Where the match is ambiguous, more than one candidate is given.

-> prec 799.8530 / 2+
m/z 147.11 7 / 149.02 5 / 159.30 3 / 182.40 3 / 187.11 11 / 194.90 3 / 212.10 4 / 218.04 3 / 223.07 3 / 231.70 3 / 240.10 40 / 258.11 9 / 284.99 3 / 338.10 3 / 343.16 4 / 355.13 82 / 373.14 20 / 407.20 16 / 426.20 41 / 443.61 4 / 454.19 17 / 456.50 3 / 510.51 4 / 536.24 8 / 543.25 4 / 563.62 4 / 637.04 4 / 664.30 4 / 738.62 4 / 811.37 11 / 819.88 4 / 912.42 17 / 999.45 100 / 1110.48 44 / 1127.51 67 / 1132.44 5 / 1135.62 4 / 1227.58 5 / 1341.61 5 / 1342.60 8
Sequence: EQDVQSTFQEMEK, confident
PTMs: none
Calculated mass: 1597.6930 Da
Mass error: -1.0 ppm
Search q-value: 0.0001
Source protein: 3-oxoacyl-[acyl-carrier-protein] reductase (Cbr4, Q91VT4)
Residues: 60-72
Stretches of unproven order: E1-Q2, M11-E12
Ions assigned:
m/z 147.11: y1
m/z 240.10: b2-H2O
m/z 258.11: b2
m/z 343.16: internal QDV
m/z 355.13: b3-H2O
m/z 373.14: b3
m/z 407.20: y3
m/z 454.19: b4-H2O
m/z 536.24: y4
m/z 664.30: y5
m/z 811.37: y6
m/z 912.42: y7
m/z 999.45: y8
m/z 1110.48: y9-NH3
m/z 1127.51: y9
m/z 1341.61: y11

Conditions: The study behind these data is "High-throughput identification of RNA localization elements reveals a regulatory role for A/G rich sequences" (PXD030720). Source species: Mus musculus. Enzymatic digestion was performed using trypsin. Instrument = Q Exactive HF. Fragment m/z values are singly charged equivalents where a charge could be assigned, and as recorded otherwise.